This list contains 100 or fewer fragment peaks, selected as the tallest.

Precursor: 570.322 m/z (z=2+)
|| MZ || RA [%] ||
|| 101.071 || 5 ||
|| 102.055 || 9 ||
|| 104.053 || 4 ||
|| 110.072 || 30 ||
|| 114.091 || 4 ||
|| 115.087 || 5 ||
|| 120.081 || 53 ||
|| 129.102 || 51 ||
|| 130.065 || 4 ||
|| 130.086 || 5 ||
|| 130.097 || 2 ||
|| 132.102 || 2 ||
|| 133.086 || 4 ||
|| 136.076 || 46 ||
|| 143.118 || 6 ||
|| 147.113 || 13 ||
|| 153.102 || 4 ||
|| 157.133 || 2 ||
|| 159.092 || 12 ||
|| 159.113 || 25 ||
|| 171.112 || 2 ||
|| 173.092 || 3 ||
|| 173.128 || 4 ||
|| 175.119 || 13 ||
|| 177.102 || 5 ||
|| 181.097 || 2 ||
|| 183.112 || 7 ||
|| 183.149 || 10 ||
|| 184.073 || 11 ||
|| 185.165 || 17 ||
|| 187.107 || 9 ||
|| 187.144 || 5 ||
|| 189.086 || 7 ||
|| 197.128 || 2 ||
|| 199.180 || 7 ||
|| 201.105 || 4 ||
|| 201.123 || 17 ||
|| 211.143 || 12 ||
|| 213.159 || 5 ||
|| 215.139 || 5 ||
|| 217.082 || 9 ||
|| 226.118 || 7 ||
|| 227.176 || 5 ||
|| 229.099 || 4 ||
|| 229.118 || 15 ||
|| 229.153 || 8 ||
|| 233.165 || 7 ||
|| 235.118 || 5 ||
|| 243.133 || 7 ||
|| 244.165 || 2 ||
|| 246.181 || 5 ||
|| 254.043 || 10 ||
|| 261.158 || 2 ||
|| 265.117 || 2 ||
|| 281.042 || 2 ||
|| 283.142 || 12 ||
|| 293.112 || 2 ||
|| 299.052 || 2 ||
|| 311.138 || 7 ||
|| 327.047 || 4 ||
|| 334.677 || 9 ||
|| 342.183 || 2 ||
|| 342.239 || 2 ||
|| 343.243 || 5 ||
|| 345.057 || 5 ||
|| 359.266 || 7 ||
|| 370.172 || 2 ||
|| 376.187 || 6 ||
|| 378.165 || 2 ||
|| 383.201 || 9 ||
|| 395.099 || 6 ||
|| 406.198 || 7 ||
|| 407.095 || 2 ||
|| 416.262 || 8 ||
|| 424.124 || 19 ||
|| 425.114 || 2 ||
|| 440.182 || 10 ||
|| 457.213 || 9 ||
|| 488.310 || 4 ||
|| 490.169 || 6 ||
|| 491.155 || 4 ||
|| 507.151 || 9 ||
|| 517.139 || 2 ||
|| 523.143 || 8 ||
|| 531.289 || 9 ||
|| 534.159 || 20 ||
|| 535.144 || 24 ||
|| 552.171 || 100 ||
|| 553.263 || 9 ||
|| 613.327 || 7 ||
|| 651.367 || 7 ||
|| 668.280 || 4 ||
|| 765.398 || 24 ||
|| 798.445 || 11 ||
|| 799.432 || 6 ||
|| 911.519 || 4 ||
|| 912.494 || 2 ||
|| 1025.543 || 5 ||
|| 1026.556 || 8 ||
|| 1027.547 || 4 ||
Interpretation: IDIFYELVK [near certain]
Modified residues: none
Chemical formula: C56H86N10O15
Calculated monoisotopic mass: 1138.6274 Da
Matched intensity: 32%
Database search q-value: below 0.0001
Protein: Eukaryotic translation initiation factor 5 (eIF5, Q9VXK6)
Residues the ladder does not order: none
Fragment assignments:
- 147.11: y1
- 246.18: y2
- 359.27: y3
- 488.31: y4
- 651.37: y5
- 798.45: y6
- 911.52: y7
- 1026.56: y8
- 229.12: b2
- 129.10: y1-H2O
- 130.09: y1-NH3
- 229.15: y2-NH3
- 342.24: y3-NH3
- 201.12: a2
- 376.19: internal DIF
- 406.20: internal YEL
- 440.18: internal FYE
- 553.26: internal IFYE
- 102.06: immonium E
- 120.08: immonium F
- 136.08: immonium Y

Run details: Sample: Drosophila melanogaster. Digested with trypsin. Data were collected with HCD fragmentation on Q Exactive.